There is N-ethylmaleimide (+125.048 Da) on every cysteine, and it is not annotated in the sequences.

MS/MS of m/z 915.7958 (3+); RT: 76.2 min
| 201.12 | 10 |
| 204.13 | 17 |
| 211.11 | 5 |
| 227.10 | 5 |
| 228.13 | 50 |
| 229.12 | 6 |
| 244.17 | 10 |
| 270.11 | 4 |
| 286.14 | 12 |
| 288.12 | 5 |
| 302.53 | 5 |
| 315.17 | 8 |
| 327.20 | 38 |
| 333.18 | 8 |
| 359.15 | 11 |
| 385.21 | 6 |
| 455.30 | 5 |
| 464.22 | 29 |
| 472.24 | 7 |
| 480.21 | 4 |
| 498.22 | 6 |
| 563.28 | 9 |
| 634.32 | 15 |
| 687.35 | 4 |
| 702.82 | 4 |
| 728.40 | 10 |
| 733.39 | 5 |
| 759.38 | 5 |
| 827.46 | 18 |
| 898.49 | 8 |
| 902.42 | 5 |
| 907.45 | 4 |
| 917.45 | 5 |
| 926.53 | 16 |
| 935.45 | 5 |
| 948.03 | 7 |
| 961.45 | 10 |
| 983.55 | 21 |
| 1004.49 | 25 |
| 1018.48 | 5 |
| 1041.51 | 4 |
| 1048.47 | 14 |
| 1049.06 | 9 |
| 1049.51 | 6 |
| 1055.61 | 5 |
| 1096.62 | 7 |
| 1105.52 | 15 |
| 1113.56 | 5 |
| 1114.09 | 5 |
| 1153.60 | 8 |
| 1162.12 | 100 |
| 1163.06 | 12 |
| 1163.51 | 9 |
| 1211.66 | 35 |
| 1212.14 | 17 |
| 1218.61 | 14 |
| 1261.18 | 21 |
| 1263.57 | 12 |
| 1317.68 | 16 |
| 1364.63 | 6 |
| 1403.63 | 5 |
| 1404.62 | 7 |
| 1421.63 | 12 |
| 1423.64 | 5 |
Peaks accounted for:
ion	m/z
y2	204.13
y3	333.18
y4	464.22
y5	563.28
y6	634.32
y7	733.39
y8	961.45
y9	1048.47
y11	1263.57
y12	1364.63
y13	1421.63
b3	288.12
b4	359.15
b5	472.24
b8	728.40
b9	827.46
b10	926.53
b11	983.55
b12	1096.62
b13	1211.66
y3-H2O	315.17
y13-H2O	1403.63
y13-NH3	1404.62
y13-NH3²⁺	702.82
b3-H2O	270.11
GAV internal	228.13
GID internal	286.14
GAVV internal	327.20
VGID internal	385.21
Proposed peptide: ASEAIKGAVVGIDLGTTNSCVAVMEGK
How sure: 0.99
PTMs: only the fixed ones
Molecular formula: C116H197N31O41S2
Calculated monoisotopic mass: 2744.3725 Da
Explained intensity: 51%
Source protein: Stress-70 protein, mitochondrial (Hspa9, P48721)
Cleavage: one end was not made by the enzyme
Residues whose order the peaks leave open: A1-E3, K6-A8, T17-N18, G26-K27

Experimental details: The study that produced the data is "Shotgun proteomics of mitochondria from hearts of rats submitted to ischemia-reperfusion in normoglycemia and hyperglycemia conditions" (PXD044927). Sample organism: Rattus norvegicus. Conditions of this sample: material: cardiac mitochondria; treatment: ex vivo ischemia-reperfusion; medium: hyperglycemic Krebs-Henseleit buffer. The enzyme used for digestion was trypsin. Acquisition was done on Q Exactive HF.